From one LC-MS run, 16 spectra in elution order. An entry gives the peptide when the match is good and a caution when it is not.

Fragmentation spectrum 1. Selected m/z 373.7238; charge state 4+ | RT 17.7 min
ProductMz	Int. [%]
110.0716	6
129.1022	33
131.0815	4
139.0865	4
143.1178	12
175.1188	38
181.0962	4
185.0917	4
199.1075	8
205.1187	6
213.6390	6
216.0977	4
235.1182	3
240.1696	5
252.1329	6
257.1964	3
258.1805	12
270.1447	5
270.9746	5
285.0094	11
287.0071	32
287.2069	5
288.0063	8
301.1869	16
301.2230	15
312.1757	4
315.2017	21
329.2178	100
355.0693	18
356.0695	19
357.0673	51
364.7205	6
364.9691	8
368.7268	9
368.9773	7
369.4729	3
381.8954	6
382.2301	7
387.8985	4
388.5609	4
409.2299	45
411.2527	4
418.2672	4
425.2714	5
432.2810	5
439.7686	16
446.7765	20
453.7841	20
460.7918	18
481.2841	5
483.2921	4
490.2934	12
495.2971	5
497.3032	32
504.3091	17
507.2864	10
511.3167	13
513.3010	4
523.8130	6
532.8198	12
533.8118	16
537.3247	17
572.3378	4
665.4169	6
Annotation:
* 175.1188 = y1
* 312.1757 = y2
* 409.2299 = y3
* 205.1187 = y3++
* 537.3247 = y4
* 665.4169 = y5
* 439.7686 = y8++
* 490.2934 = y9++
* 533.8118 = y10++
* 388.5609 = y11+++
* 258.1805 = b2
* 329.2178 = b3
* 213.6390 = b4++
* 513.3010 = b5
* 481.2841 = y9-H2O++
* 240.1696 = b2-H2O
* 495.2971 = b5-H2O
* 301.2230 = a3
* 185.0917 = int. PS
* 216.0977 = int. TGG
* 235.1182 = int. PH
* 257.1964 = int. KK
* 110.0716 = imm(H)
ID: K(me3)SAPSTGGVKKPHR
Conf.: 0.70
Could also be: n/a
Measured neutral mass: 1490.866 Da

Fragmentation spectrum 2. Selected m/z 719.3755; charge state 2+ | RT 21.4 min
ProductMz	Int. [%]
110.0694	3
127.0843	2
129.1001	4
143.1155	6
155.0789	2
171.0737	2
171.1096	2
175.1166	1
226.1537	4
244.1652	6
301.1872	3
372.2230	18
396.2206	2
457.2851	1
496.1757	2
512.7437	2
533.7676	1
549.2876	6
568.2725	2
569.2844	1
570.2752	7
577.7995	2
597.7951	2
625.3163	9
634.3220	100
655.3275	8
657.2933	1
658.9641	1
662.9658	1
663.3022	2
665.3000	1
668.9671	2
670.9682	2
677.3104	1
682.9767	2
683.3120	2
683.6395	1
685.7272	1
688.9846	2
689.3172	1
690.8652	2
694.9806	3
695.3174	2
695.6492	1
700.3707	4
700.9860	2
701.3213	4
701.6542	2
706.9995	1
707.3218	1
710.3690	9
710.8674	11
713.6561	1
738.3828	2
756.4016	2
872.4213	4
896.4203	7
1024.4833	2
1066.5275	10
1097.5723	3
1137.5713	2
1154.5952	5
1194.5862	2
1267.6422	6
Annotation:
* 244.1652 = y2
* 301.1872 = y3
* 1097.5723 = y11
* 549.2876 = y11++
* 1154.5952 = y12
* 577.7995 = y12++
* 1267.6422 = y13
* 634.3220 = y13++
* 690.8652 = y14++
* 171.1096 = b2
* 1137.5713 = b12
* 1194.5862 = b13
* 226.1537 = y2-H2O
* 569.2844 = y12-NH3++
* 143.1155 = a2
* 710.3690 = parent-H2O++
* 710.8674 = parent-NH3++
ID: GLP(ox)GLP(ox)GVP(ox)GMP(ox)GPK
Conf.: 0.30
Could also be: GLP(ox)GLP(ox)GVPGM(ox)P(ox)GPK (0.05); GLP(ox)GLPGVP(ox)GM(ox)P(ox)GPK (0.05)
Localization is not certain.
Measured neutral mass: 1436.736 Da

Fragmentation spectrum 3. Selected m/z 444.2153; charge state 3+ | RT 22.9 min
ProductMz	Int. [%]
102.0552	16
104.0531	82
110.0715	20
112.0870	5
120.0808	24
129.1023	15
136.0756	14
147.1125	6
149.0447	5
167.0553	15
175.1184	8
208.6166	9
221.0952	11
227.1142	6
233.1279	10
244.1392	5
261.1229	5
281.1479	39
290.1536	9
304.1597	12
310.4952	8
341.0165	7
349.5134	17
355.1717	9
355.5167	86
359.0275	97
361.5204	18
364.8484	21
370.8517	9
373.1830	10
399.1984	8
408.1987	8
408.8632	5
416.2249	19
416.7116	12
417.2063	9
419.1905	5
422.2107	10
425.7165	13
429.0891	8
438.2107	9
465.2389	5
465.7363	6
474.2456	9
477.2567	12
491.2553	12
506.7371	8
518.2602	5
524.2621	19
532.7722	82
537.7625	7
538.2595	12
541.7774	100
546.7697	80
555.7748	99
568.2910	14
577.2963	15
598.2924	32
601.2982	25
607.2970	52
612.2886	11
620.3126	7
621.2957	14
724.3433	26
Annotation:
* 221.0952 = y2
* 724.3433 = y6
* 601.2982 = y10++
* 373.1830 = b3
* 607.2970 = b5
* 425.7165 = b7++
* 474.2456 = b8++
* 555.7748 = b9++
* 621.2957 = b10++
* 355.1717 = b3-H2O
* 416.7116 = b7-H2O++
* 417.2063 = b7-NH3++
* 465.2389 = b8-H2O++
* 546.7697 = b9-H2O++
* 612.2886 = b10-H2O++
* 102.0552 = a1
* 438.2107 = parent-H2O+++
* 104.0531 = imm(M)
* 110.0715 = imm(H)
* 112.0870 = imm(R-NH3)
* 136.0756 = imm(Y)
* 465.7363 = b8-H2O++ M+1
ID: ESRPHSRPYMA
Conf.: 0.99
Could also be: n/a
Chemical formula: C56H87N19O17S; Measured neutral mass: 1329.624 Da

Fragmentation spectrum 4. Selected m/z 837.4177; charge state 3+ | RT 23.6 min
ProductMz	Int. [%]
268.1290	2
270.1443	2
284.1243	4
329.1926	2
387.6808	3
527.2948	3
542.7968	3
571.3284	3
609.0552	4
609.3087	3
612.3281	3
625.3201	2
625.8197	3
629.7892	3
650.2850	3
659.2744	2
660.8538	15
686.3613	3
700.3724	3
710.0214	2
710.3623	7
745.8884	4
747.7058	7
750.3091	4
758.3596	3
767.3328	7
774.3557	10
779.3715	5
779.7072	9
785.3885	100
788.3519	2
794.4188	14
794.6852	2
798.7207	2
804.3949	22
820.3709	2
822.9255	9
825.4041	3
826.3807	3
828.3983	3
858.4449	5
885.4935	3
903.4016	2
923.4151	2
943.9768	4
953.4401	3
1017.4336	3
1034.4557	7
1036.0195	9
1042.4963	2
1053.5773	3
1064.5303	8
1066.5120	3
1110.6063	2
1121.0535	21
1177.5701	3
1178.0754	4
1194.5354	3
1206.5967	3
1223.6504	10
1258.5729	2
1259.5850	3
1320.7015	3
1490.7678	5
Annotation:
* 329.1926 = y3
* 571.3284 = y6
* 700.3724 = y7
* 885.4935 = y9
* 1053.5773 = y11
* 527.2948 = y11++
* 1110.6063 = y12
* 1223.6504 = y13
* 612.3281 = y13++
* 1320.7015 = y14
* 660.8538 = y14++
* 1490.7678 = y16
* 745.8884 = y16++
* 794.4188 = y17++
* 822.9255 = y18++
* 858.4449 = y19++
* 943.9768 = y21++
* 1036.0195 = y23++
* 1064.5303 = y24++
* 1121.0535 = y25++
* 747.7058 = y25+++
* 1177.5701 = y26++
* 785.3885 = y26+++
* 804.3949 = y27+++
* 270.1443 = b3
* 923.4151 = b11
* 268.1290 = int. P(ox)GP
* 284.1243 = int. GP(ox)P(ox)
* 1178.0754 = y26++ M+1
ID: VGP(ox)P(ox)GPSGNAGPP(ox)GPP(ox)GPAGKEGGKGPR
Conf.: 0.75
Could also be: n/a
Measured neutral mass: 2509.231 Da

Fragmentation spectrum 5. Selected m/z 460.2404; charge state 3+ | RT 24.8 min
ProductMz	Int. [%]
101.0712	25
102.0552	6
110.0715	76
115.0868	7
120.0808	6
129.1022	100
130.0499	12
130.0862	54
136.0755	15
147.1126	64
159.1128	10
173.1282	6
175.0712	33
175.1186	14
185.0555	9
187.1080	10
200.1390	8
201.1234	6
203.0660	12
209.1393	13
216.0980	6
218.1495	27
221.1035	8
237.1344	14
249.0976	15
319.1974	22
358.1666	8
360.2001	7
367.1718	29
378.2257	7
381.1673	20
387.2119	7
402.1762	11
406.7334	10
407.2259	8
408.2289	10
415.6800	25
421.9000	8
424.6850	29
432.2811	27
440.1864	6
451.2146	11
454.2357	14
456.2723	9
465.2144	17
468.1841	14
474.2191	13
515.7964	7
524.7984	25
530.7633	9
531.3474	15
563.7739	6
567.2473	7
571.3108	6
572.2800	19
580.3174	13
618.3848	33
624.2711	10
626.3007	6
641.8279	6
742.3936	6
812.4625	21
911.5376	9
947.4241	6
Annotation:
* 147.1126 = y1
* 218.1495 = y2
* 319.1974 = y3
* 432.2811 = y4
* 531.3474 = y5
* 618.3848 = y6
* 378.2257 = y7++
* 812.4625 = y8
* 406.7334 = y8++
* 911.5376 = y9
* 456.2723 = y9++
* 524.7984 = y10++
* 421.9000 = y12+++
* 203.0660 = b2
* 468.1841 = b4
* 567.2473 = b5
* 624.2711 = b6
* 381.1673 = b7++
* 424.6850 = b8++
* 947.4241 = b9
* 474.2191 = b9++
* 530.7633 = b10++
* 129.1022 = y1-H2O
* 130.0862 = y1-NH3
* 200.1390 = y2-H2O
* 201.1234 = y2-NH3
* 515.7964 = y10-H2O++
* 580.3174 = y11-NH3++
* 185.0555 = b2-H2O
* 415.6800 = b8-H2O++
* 465.2144 = b9-H2O++
* 572.2800 = b11-H2O++
* 175.0712 = a2
* 440.1864 = a4
* 454.2357 = parent-H2O+++
* 159.1128 = int. SV-CO
* 187.1080 = int. SV
* 209.1393 = int. HV-CO
* 216.0980 = int. SQ
* 237.1344 = int. HV
* 101.0712 = imm(Q)
* 110.0715 = imm(H)
ID: DSQHVGHSVLTAK
Conf.: 0.99
Could also be: n/a
Chemical formula: C58H95N19O20; Measured neutral mass: 1377.699 Da

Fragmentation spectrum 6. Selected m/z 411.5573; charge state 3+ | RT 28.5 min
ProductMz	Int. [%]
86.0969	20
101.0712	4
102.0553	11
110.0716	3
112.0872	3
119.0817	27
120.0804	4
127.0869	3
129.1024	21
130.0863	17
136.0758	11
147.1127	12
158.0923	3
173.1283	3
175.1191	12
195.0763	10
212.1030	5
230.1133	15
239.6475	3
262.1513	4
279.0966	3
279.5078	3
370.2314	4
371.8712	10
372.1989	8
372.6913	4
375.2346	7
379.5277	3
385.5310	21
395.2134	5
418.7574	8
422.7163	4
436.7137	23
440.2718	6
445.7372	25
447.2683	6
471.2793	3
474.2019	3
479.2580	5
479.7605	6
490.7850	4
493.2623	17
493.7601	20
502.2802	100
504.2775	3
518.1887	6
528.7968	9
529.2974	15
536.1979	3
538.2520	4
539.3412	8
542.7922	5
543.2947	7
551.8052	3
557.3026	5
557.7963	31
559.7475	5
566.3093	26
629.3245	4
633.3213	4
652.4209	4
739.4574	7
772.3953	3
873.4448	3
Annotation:
* 175.1191 = y1
* 262.1513 = y2
* 375.2346 = y3
* 504.2775 = y4
* 633.3213 = y5
* 395.2134 = y6++
* 445.7372 = y7++
* 502.2802 = y8++
* 566.3093 = y9++
* 230.1133 = b2
* 158.0923 = y1-NH3
* 772.3953 = y6-NH3
* 873.4448 = y7-NH3
* 557.3026 = y9-H2O++
* 557.7963 = y9-NH3++
* 212.1030 = b2-H2O
* 86.0969 = imm(L/I)
* 101.0712 = imm(Q)
* 102.0553 = imm(E)
* 112.0872 = imm(R-NH3)
ID: TQLTREELSR
Conf.: 0.99
Could also be: n/a
Chemical formula: C50H89N17O19; Measured neutral mass: 1231.650 Da

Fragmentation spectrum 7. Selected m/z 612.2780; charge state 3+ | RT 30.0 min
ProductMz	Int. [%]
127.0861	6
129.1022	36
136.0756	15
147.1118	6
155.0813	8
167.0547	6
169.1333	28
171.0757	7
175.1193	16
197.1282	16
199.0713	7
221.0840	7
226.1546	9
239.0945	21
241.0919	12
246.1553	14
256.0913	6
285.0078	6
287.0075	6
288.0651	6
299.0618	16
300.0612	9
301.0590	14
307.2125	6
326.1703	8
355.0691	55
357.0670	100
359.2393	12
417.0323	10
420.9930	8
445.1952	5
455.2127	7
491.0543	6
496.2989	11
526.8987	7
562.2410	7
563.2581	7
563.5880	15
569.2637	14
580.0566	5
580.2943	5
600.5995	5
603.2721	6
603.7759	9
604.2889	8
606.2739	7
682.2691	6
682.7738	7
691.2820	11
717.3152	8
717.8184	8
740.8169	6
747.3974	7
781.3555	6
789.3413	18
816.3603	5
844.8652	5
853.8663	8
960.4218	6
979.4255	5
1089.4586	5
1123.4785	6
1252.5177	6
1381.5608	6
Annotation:
* 175.1193 = y1
* 246.1553 = y2
* 359.2393 = y3
* 496.2989 = y4
* 1089.4586 = y7
* 1252.5177 = y8
* 1381.5608 = y9
* 691.2820 = y9++
* 853.8663 = y12++
* 226.1546 = b2
* 682.7738 = y9-NH3++
* 844.8652 = y12-H2O++
* 307.2125 = b3-H2O
* 606.2739 = parent-H2O+++
* 136.0756 = imm(Y)
ID: KPVEEYANC(gsh)HLAR
Conf.: 0.85
Could also be: n/a
Chemical formula: C76H119N23O26S2; Measured neutral mass: 1833.812 Da

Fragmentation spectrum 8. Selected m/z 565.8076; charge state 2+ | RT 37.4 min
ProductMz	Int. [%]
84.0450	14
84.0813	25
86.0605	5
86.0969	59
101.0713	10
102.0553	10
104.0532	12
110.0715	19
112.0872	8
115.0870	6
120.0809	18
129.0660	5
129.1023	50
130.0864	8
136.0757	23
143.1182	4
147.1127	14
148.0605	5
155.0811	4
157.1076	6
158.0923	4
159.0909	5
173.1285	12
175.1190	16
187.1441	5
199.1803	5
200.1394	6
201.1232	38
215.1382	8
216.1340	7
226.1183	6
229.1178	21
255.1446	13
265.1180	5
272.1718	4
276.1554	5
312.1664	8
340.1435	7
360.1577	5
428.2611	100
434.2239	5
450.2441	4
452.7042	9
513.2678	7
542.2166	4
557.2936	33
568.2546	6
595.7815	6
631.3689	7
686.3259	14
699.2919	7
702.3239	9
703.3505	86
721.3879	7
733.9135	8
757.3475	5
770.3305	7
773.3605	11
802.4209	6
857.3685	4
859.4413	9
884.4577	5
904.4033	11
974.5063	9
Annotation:
* 175.1190 = y1
* 272.1718 = y2
* 428.2611 = y4
* 974.5063 = y9
* 703.3505 = b6
* 802.4209 = b7
* 859.4413 = b8
* 157.1076 = y1-H2O
* 158.0923 = y1-NH3
* 255.1446 = y2-NH3
* 312.1664 = y3-NH3
* 450.2441 = y8-H2O++
* 686.3259 = b6-NH3
* 557.2936 = parent-NH3++
* 84.0450 = imm(Q-NH3)
* 101.0713 = imm(Q)
* 112.0872 = imm(R-NH3)
* 120.0809 = imm(F)
ID: RGQVFDVGPR
Conf.: 0.99
Could also be: n/a
Chemical formula: C49H79N17O14; Measured neutral mass: 1129.601 Da

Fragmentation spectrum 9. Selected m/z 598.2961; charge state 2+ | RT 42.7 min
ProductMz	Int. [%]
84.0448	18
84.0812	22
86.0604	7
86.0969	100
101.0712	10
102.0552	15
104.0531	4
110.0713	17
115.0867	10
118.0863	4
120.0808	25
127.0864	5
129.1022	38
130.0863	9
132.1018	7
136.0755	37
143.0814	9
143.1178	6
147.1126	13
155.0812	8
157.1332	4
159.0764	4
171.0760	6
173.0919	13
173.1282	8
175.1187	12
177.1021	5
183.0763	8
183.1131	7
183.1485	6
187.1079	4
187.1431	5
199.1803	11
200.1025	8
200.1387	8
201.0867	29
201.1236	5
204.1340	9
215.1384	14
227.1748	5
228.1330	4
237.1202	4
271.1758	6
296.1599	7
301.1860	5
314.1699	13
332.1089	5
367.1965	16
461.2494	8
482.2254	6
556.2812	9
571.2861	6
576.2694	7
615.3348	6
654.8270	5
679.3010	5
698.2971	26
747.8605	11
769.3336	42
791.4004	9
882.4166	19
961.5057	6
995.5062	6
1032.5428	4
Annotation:
* 147.1126 = y1
* 204.1340 = y2
* 367.1965 = y3
* 482.2254 = y4
* 698.2971 = y6
* 769.3336 = y7
* 882.4166 = y8
* 995.5062 = y9
* 201.0867 = b2
* 314.1699 = b3
* 129.1022 = y1-H2O
* 130.0863 = y1-NH3
* 187.1079 = y2-NH3
* 183.0763 = b2-H2O
* 296.1599 = b3-H2O
* 102.0552 = a1
* 173.0919 = a2
* 159.0764 = int. AS
* 199.1803 = int. LL-CO
* 227.1748 = int. LL
* 332.1089 = int. SED
* 84.0448 = imm(E-H2O)
* 84.0812 = imm(K-NH3)
* 86.0969 = imm(L/I)
* 136.0755 = imm(Y)
ID: EALLASEDYGK
Conf.: 0.99
Could also be: n/a
Chemical formula: C52H82N12O20; Measured neutral mass: 1194.578 Da

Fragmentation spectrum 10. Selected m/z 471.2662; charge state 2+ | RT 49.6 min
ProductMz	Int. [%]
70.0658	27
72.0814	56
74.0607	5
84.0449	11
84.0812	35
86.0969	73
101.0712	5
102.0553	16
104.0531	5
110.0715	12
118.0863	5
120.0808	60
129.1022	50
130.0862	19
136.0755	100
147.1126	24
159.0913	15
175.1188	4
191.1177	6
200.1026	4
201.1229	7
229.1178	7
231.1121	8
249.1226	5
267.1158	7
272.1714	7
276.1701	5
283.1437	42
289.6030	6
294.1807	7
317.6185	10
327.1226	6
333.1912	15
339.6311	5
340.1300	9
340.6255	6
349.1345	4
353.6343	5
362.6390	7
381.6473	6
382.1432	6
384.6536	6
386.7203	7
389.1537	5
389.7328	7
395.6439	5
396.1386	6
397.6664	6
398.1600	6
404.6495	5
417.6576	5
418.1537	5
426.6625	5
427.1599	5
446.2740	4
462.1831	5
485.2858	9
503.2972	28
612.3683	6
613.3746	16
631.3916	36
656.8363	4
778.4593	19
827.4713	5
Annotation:
* 147.1126 = y1
* 333.1912 = y2
* 446.2740 = y3
* 503.2972 = y4
* 631.3916 = y5
* 778.4593 = y6
* 389.7328 = y6++
* 129.1022 = y1-H2O
* 130.0862 = y1-NH3
* 485.2858 = y4-H2O
* 283.1437 = a2
* 276.1701 = int. FK
* 84.0812 = imm(K-NH3)
* 86.0969 = imm(L/I)
* 120.0808 = imm(F)
* 136.0755 = imm(Y)
* 159.0913 = imm(W)
ID: YFKGLWK
Conf.: 0.99
Could also be: n/a
Chemical formula: C49H68N10O9; Measured neutral mass: 940.518 Da

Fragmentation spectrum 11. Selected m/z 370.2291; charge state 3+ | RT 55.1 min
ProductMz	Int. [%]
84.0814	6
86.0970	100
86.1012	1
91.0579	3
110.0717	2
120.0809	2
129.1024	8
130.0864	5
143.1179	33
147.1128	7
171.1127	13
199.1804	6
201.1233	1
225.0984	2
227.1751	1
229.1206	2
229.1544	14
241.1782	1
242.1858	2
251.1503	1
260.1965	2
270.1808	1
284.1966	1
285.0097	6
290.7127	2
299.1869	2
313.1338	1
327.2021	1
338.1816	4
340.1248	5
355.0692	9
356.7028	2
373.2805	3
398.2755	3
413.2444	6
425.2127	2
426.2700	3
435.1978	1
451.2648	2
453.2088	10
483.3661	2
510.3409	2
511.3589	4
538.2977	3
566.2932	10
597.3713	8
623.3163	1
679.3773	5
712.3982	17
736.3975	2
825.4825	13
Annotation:
* 147.1128 = y1
* 260.1965 = y2
* 373.2805 = y3
* 510.3409 = y4
* 597.3713 = y5
* 299.1869 = y5++
* 712.3982 = y6
* 356.7028 = y6++
* 825.4825 = y7
* 413.2444 = y7++
* 171.1127 = b2
* 284.1966 = b3
* 736.3975 = b7
* 129.1024 = y1-H2O
* 130.0864 = y1-NH3
* 242.1858 = y2-H2O
* 143.1179 = a2
* 199.1804 = int. LL-CO
* 225.0984 = int. SH
* 227.1751 = int. LL
* 251.1503 = int. HL
* 338.1816 = int. SHL
* 340.1248 = int. DSH
* 451.2648 = int. SHLI
* 453.2088 = int. LDSH
* 84.0814 = imm(K-NH3)
* 86.0970 = imm(L/I)
* 110.0717 = imm(H)
ID: LGLLDSHLIK
Conf.: 0.99
Could also be: n/a
Chemical formula: C51H89N13O14; Measured neutral mass: 1107.665 Da

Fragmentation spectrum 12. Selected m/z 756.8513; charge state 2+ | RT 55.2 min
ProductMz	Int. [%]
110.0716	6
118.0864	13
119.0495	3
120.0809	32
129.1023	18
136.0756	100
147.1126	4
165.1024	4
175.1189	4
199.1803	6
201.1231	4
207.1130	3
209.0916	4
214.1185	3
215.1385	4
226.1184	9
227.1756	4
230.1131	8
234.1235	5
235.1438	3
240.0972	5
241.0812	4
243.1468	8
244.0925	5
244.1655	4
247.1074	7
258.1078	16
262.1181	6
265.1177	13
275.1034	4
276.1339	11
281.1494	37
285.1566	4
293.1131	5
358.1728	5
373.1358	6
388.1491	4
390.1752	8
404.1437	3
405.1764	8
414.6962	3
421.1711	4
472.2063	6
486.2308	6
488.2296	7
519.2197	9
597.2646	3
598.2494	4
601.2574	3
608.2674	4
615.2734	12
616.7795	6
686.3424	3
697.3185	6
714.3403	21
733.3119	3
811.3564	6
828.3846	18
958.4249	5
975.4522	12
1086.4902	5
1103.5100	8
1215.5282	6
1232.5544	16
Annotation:
* 118.0864 = y1
* 281.1494 = y2
* 243.1468 = b2
* 358.1728 = b3
* 486.2308 = b4
* 615.2734 = b5
* 714.3403 = b6
* 828.3846 = b7
* 414.6962 = b7++
* 975.4522 = b8
* 488.2296 = b8++
* 1103.5100 = b9
* 1232.5544 = b10
* 616.7795 = b10++
* 226.1184 = b2-NH3
* 597.2646 = b5-H2O
* 598.2494 = b5-NH3
* 697.3185 = b6-NH3
* 811.3564 = b7-NH3
* 958.4249 = b8-NH3
* 1086.4902 = b9-NH3
* 1215.5282 = b10-NH3
* 608.2674 = b10-NH3++
* 686.3424 = a6
* 214.1185 = int. VN
* 230.1131 = int. QE-CO
* 234.1235 = int. NF-CO
* 240.0972 = int. QE-H2O
* 244.0925 = int. DQ
* 258.1078 = int. QE
* 262.1181 = int. NF
* 265.1177 = int. EY-CO
* 275.1034 = int. EY-H2O
* 276.1339 = int. FQ
* 293.1131 = int. EY
* 373.1358 = int. DQE
* 390.1752 = int. NFQ
* 405.1764 = int. FQE
* 421.1711 = int. QEY
* 472.2063 = int. DQEV
* 519.2197 = int. NFQE
* 120.0809 = imm(F)
* 136.0756 = imm(Y)
ID: NKDQEVNFQEYV
Conf.: 0.99
Could also be: n/a
Chemical formula: C66H97N17O24; Measured neutral mass: 1511.688 Da

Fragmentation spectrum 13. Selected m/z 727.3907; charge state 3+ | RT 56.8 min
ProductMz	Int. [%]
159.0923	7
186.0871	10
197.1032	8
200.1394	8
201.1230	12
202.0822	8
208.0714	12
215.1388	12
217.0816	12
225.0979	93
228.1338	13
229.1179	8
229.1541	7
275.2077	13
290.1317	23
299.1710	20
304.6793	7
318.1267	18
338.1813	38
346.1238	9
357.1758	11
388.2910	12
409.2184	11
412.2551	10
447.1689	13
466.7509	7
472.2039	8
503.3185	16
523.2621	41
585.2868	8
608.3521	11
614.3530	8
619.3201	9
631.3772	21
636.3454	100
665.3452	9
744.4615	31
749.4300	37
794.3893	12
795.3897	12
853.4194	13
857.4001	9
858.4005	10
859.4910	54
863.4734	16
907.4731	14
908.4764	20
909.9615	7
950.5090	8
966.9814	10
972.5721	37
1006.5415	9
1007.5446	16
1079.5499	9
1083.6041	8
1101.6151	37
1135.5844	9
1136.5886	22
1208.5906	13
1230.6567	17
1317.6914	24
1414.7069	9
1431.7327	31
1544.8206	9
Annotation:
* 275.2077 = y2
* 388.2910 = y3
* 503.3185 = y4
* 631.3772 = y5
* 744.4615 = y6
* 859.4910 = y7
* 972.5721 = y8
* 1101.6151 = y9
* 1230.6567 = y10
* 1317.6914 = y11
* 1431.7327 = y12
* 1544.8206 = y13
* 225.0979 = b2
* 338.1813 = b3
* 409.2184 = b4
* 523.2621 = b5
* 636.3454 = b6
* 749.4300 = b7
* 863.4734 = b8
* 950.5090 = b9
* 1079.5499 = b10
* 1208.5906 = b11
* 614.3530 = y5-NH3
* 1083.6041 = y9-H2O
* 1414.7069 = y12-NH3
* 619.3201 = b6-NH3
* 466.7509 = b9-H2O++
* 197.1032 = a2
* 608.3521 = a6
* 186.0871 = int. AN
* 200.1394 = int. NI-CO
* 201.1230 = int. LD-CO
* 202.0822 = int. NS
* 217.0816 = int. SE
* 228.1338 = int. NI
* 229.1179 = int. LD
* 299.1710 = int. IAN
* 346.1238 = int. SEE
* 357.1758 = int. DIQ
* 412.2551 = int. IANI
* 472.2039 = int. DIQD
ID: SHIANILNSEELDIQDLKK
Conf.: 0.99
Could also be: n/a
Chemical formula: C94H158N26O33; Measured neutral mass: 2179.150 Da

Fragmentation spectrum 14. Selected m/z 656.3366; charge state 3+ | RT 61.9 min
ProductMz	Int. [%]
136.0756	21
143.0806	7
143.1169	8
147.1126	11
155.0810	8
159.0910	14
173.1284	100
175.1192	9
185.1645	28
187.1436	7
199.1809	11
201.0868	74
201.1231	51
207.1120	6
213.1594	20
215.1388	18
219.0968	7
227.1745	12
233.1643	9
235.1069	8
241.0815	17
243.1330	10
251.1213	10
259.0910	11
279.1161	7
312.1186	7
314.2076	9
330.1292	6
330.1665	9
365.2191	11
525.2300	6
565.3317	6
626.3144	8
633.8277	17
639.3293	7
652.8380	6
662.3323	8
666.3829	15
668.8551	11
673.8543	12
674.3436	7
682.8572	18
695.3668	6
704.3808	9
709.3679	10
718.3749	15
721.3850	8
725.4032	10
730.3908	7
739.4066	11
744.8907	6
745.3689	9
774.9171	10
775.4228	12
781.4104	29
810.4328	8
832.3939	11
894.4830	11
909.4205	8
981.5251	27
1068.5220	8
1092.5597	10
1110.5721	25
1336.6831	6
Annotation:
* 219.0968 = y2
* 213.1594 = b2
* 721.3850 = b6
* 626.3144 = b11++
* 682.8572 = b12++
* 739.4066 = b13++
* 774.9171 = b14++
* 810.4328 = b15++
* 201.0868 = y2-H2O
* 330.1292 = y3-H2O
* 673.8543 = b12-H2O++
* 674.3436 = b12-NH3++
* 730.3908 = b13-H2O++
* 185.1645 = a2
* 314.2076 = a3
* 775.4228 = b14++ M+1
ID: VLEELHKAEDSLLAAEEA
Conf.: 0.90
Could also be: n/a
Chemical formula: C85H139N21O32; Measured neutral mass: 1965.988 Da

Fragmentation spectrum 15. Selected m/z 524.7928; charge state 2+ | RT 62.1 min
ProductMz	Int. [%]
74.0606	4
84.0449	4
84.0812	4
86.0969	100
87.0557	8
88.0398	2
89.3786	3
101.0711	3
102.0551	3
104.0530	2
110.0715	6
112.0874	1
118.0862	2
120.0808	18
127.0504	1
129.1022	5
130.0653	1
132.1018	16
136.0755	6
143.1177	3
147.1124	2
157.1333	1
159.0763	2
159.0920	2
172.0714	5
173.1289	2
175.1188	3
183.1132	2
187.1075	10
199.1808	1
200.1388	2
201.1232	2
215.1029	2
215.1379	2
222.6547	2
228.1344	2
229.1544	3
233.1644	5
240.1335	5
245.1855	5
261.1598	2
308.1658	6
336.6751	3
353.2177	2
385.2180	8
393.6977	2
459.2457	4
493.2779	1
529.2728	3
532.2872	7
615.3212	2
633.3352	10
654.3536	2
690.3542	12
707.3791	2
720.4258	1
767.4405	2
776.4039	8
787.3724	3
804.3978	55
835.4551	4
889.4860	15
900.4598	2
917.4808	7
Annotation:
* 132.1018 = y1
* 245.1855 = y2
* 385.2180 = b3
* 532.2872 = b4
* 633.3352 = b5
* 690.3542 = b6
* 804.3978 = b7
* 917.4808 = b8
* 459.2457 = b8++
* 615.3212 = b5-H2O
* 308.1658 = b5-H2O++
* 336.6751 = b6-H2O++
* 787.3724 = b7-NH3
* 393.6977 = b7-H2O++
* 900.4598 = b8-NH3
* 776.4039 = a7
* 889.4860 = a8
* 159.0763 = int. TG
* 172.0714 = int. GN
* 200.1388 = int. NL-CO
* 228.1344 = int. NL
* 74.0606 = imm(T)
* 86.0969 = imm(L/I)
* 87.0557 = imm(N)
* 88.0398 = imm(D)
* 112.0874 = imm(R-NH3)
* 120.0808 = imm(F)
ID: RLDFTGNLI
Conf.: 0.99
Could also be: n/a
Chemical formula: C47H77N13O14; Measured neutral mass: 1047.571 Da

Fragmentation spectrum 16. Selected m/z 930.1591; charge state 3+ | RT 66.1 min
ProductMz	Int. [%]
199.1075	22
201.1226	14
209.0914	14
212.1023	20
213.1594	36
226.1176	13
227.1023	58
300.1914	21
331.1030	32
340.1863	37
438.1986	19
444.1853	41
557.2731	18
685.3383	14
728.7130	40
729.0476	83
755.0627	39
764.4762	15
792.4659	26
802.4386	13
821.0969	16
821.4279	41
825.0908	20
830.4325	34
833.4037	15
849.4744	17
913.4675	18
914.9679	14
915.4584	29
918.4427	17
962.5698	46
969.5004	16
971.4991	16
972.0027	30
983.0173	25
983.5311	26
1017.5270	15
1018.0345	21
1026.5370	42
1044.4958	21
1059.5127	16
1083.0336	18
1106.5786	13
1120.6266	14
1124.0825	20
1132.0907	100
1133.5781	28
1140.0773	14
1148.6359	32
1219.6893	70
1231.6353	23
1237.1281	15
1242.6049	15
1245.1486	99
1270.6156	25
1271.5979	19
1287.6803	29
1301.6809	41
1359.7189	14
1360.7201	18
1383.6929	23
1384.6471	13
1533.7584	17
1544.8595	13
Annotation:
* 300.1914 = y3
* 213.1594 = b2
* 792.4659 = b7
* 849.4744 = b8
* 962.5698 = b9
* 1148.6359 = b10
* 1219.6893 = b11
* 983.0173 = b17++
* 1026.5370 = b18++
* 1132.0907 = b20++
* 1245.1486 = b22++
* 1301.6809 = b23++
* 1017.5270 = b18-H2O++
* 1018.0345 = b18-NH3++
* 340.1863 = int. PEI
* 438.1986 = int. PNPE
ID: VLLSLEHGLWAPNLHFHSPNPEIPA
Conf.: 0.90
Could also be: n/a
Chemical formula: C131H194N34O34; Measured neutral mass: 2787.455 Da

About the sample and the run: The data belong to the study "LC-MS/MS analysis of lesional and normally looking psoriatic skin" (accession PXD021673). The biological source of the sample is Homo sapiens. Label-free proteomics of skin biopsies comparing lesional and normally looking (uninvolved) skin of plaque psoriasis patients with skin of healthy volunteers. Each patient gave a paired lesional and uninvolved biopsy; volunteers gave one biopsy each (5 per group). Differentially expressed proteins were examined for metabolic changes and estrogen-responsive proteins. Punch biopsies homogenised in liquid nitrogen, SDC lysis with TCEP/chloroacetamide, trypsin digestion, SDB-RPS StageTip cleanup; nano-LC on C18 column (55 min gradient), Q Exactive Plus DDA with HCD, label-free MaxQuant quantification. Conditions of this sample: material: healthy skin; clinical group: healthy volunteer. Digest: trypsin. The data were collected using HCD fragmentation.